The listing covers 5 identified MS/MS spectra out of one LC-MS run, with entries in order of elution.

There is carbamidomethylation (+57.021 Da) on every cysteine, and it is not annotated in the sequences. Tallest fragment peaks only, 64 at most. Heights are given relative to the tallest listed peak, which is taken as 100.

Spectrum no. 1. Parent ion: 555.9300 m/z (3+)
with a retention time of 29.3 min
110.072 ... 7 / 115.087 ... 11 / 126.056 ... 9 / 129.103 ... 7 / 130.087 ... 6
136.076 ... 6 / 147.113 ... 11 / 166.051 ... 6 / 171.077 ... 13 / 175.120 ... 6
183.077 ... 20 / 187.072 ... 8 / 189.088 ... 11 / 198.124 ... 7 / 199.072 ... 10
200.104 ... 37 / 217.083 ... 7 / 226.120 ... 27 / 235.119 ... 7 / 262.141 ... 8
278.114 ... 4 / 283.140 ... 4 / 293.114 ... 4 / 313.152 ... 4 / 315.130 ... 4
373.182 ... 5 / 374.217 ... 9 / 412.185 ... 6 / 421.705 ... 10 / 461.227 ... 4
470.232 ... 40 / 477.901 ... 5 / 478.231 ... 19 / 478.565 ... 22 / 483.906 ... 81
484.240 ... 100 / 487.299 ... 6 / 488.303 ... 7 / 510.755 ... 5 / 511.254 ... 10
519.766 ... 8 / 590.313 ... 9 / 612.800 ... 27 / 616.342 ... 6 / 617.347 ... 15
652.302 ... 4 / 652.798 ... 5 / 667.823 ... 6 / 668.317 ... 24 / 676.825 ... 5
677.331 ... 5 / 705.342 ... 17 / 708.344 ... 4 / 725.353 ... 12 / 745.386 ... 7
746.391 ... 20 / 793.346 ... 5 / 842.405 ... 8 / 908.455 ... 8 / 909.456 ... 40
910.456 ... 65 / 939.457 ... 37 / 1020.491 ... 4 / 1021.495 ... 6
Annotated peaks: y1 (147.113) | y2 (262.141) | y5 (590.313) | y6 (705.342) | y7 (842.405) | y7^2+ (421.705) | y8 (939.457) | y8^2+ (470.232) | y9^2+ (519.766) | y11^2+ (612.800) | y12^2+ (676.825) | y13^2+ (725.353) | y13^3+ (483.906) | b2 (217.083) | y1-H2O (129.103) | y1-NH3 (130.087) | y8-H2O^2+ (461.227) | y9-NH3 (1021.495) | y9-H2O^2+ (510.755) | y9-NH3^2+ (511.254) | y12-H2O^2+ (667.823) | y12-NH3^2+ (668.317) | b2-H2O (199.072) | a2 (189.088) | PQG internal (283.140) | SPQ internal (313.152) | QGE internal (315.130) | PQGE internal (412.185) | immonium H (110.072) | y13^3+ isotope (484.240) | y12^2+ isotope (677.331)
Match: ESPQGEVPHDSLQDK
Estimated confidence: 0.99
Close rivals: -
PTMs: none
Observed mass: 1664.768 Da

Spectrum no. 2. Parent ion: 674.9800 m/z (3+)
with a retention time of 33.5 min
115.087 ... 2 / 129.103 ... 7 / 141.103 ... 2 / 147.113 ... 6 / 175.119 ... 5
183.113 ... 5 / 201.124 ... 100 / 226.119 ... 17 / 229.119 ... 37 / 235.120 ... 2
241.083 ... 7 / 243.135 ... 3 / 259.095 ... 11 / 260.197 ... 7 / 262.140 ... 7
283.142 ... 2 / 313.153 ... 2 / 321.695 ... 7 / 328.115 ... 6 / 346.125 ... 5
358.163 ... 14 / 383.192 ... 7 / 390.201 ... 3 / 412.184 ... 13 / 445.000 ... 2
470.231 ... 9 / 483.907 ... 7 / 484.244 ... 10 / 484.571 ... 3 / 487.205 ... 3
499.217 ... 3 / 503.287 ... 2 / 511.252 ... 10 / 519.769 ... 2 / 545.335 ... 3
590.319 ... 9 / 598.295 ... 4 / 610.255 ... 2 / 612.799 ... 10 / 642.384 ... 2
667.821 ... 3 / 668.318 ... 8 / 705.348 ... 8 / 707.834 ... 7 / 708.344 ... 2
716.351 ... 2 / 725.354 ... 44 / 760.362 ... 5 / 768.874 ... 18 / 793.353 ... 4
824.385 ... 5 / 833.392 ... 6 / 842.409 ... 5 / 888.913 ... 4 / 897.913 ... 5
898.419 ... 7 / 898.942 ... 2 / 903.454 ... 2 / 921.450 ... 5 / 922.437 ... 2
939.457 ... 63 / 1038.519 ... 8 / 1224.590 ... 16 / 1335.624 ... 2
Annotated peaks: y1 (147.113) | y2 (262.140) | y3 (390.201) | y4 (503.287) | y5 (590.319) | y6 (705.348) | y7 (842.409) | y8 (939.457) | y8^2+ (470.231) | y9 (1038.519) | y9^2+ (519.769) | y11 (1224.590) | y11^2+ (612.799) | y13^2+ (725.354) | y14^2+ (768.874) | y15^2+ (833.392) | y16^2+ (897.913) | b2 (229.119) | b3 (358.163) | b4 (487.205) | y1-H2O (129.103) | y7-H2O (824.385) | y8-H2O (921.450) | y8-NH3 (922.437) | y9-NH3^2+ (511.252) | y12-NH3 (1335.624) | y12-H2O^2+ (667.821) | y12-NH3^2+ (668.318) | y13-H2O^2+ (716.351) | y14-NH3^2+ (760.362) | y16-H2O^2+ (888.913) | a2 (201.124) | PQ internal (226.119) | PH internal (235.120) | EE-H2O internal (241.083) | LE internal (243.135) | EE internal (259.095) | PQG internal (283.142) | SPQ internal (313.153) | EES-H2O internal (328.115) | EES internal (346.125) | GEVP internal (383.192) | PQGE internal (412.184) | y16^2+ isotope (898.419)
Match: DLEESPQGEVPHDSLQDK
Estimated confidence: 0.90
Close rivals: -
PTMs: none
Observed mass: 2021.918 Da

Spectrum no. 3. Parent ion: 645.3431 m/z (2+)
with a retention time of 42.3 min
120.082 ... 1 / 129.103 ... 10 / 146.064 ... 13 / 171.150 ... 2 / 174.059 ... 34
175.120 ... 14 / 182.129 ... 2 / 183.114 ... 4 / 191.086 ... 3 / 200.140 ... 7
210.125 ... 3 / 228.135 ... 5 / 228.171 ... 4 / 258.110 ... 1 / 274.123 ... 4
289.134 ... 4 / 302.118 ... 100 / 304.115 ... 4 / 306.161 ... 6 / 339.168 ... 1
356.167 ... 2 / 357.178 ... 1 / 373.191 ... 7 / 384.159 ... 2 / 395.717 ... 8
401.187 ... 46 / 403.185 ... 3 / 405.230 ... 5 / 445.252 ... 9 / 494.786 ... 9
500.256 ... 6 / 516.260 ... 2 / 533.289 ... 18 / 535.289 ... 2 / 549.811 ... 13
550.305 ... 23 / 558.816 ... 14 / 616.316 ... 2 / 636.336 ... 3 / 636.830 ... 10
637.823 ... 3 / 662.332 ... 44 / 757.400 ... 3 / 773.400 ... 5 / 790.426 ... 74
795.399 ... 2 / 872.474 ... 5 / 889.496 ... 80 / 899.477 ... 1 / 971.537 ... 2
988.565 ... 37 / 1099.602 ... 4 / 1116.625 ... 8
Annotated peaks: y1 (175.120) | y2 (306.161) | y3 (405.230) | y4 (533.289) | y5 (662.332) | y6 (790.426) | y6^2+ (395.717) | y7 (889.496) | y7^2+ (445.252) | y8 (988.565) | y8^2+ (494.786) | y9 (1116.625) | y9^2+ (558.816) | b1 (174.059) | b2 (302.118) | b3 (401.187) | b4 (500.256) | b6 (757.400) | y2-NH3 (289.134) | y4-NH3 (516.260) | y6-NH3 (773.400) | y7-NH3 (872.474) | y8-NH3 (971.537) | y9-NH3 (1099.602) | y9-H2O^2+ (549.811) | y9-NH3^2+ (550.305) | b3-NH3 (384.159) | a1 (146.064) | a2 (274.123) | a3 (373.191) | p-H2O^2+ (636.336) | p-NH3^2+ (636.830) | QV-CO internal (200.140) | QV internal (228.135) | VK internal (228.171) | EQ internal (258.110) | EQV-H2O internal (339.168) | EQV internal (357.178)
Match: [+42.0106]-MQVVKEQVMR
Estimated confidence: 0.99
Close rivals: -
PTMs: acetylation on the N-terminus
Observed mass: 1288.672 Da

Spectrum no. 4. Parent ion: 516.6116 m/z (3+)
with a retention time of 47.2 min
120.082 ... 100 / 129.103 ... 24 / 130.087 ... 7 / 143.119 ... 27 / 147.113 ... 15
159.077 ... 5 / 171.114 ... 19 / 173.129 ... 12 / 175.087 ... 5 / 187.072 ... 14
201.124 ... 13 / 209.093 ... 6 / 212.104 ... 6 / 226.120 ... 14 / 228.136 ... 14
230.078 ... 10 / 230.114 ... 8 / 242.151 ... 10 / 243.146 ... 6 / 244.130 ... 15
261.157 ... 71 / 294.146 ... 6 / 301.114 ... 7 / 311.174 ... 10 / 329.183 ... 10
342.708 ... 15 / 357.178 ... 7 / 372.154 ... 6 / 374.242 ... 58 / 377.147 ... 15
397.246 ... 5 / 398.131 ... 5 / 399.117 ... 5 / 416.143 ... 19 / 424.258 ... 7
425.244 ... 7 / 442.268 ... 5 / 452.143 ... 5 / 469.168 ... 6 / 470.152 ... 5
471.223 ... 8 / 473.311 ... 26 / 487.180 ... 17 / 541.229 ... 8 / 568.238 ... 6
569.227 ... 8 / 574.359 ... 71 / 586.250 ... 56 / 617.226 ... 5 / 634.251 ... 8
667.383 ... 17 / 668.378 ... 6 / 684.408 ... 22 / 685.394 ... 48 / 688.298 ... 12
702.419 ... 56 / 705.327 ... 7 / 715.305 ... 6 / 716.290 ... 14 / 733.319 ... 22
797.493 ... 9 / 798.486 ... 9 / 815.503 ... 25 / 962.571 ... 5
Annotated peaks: y1 (147.113) | y2 (261.157) | y3 (374.242) | y4 (473.311) | y5 (574.359) | y6 (702.419) | y7 (815.503) | y8 (962.571) | b2 (171.114) | b3 (228.136) | b4 (357.178) | b5 (471.223) | b6 (586.250) | b7 (733.319) | y1-H2O (129.103) | y1-NH3 (130.087) | y2-H2O (243.146) | y2-NH3 (244.130) | y6-H2O (684.408) | y6-NH3 (685.394) | y6-H2O^2+ (342.708) | y7-H2O (797.493) | b6-H2O (568.238) | b6-NH3 (569.227) | b7-H2O (715.305) | b7-NH3 (716.290) | a2 (143.119) | a4 (329.183) | a7 (705.327) | GE-CO internal (159.077) | TV-CO internal (173.129) | GE internal (187.072) | TV internal (201.124) | QT-H2O internal (212.104) | ND internal (230.078) | QT internal (230.114) | LQ internal (242.151) | GEN internal (301.114) | AGEN internal (372.154) | NDF internal (377.147) | GEND internal (416.143) | LQTV internal (442.268) | immonium F (120.082)
Match: VAGENDFLQTVINK
Estimated confidence: 0.99
Close rivals: -
PTMs: none
Observed mass: 1546.813 Da

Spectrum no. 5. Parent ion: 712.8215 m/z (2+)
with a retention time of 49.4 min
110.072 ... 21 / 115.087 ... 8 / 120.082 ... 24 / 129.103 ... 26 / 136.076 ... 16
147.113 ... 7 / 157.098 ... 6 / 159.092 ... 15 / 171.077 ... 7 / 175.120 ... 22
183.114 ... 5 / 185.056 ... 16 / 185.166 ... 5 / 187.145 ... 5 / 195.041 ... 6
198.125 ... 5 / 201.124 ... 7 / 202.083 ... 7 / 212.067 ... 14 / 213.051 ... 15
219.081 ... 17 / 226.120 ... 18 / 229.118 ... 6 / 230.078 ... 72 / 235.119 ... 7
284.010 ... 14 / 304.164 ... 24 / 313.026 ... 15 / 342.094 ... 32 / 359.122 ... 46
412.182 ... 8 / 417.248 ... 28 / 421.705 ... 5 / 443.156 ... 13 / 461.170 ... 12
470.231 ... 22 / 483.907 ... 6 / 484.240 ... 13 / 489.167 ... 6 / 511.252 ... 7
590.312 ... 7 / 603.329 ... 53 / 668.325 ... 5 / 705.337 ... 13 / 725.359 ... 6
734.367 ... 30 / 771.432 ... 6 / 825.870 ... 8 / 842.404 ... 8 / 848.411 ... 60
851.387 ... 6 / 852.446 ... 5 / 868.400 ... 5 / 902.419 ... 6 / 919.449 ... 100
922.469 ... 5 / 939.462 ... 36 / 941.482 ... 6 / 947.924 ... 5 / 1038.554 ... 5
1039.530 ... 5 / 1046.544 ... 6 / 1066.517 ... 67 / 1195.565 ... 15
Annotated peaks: y1 (175.120) | y2 (304.164) | y3 (417.248) | y4 (603.329) | y5 (734.367) | y6 (848.411) | y7 (919.449) | y8 (1066.517) | y9 (1195.565) | b2 (230.078) | b3 (359.122) | y7-NH3 (902.419) | b2-H2O (212.067) | b2-NH3 (213.051) | b3-NH3 (342.094) | b4-NH3 (489.167) | a2 (202.083) | immonium F (120.082) | immonium W (159.092)
Match: DNEFANMWIER
Estimated confidence: 0.99
Close rivals: -
PTMs: none
Observed mass: 1423.628 Da

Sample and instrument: Source species: Homo sapiens. Which fragmentation method? HCD.